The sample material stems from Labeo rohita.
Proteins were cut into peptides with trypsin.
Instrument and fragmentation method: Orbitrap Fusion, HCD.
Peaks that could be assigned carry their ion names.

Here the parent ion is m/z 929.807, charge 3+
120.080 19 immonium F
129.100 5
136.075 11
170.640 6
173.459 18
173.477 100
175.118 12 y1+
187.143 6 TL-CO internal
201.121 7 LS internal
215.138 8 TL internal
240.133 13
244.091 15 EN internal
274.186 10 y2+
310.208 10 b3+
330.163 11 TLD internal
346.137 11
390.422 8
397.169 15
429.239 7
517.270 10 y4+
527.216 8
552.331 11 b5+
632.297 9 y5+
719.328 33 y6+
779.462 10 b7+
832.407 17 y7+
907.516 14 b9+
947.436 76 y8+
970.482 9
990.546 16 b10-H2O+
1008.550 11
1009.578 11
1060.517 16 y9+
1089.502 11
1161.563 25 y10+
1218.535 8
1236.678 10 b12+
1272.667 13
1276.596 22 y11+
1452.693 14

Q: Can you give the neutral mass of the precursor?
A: The neutral mass is 2786.399 Da, from (m/z − 1.00728) × 3.

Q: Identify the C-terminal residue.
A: It is arginine (R).

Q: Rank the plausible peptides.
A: IPVLENLGATLDQFDTIDLSDNEVR, high

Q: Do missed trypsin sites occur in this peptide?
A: None present.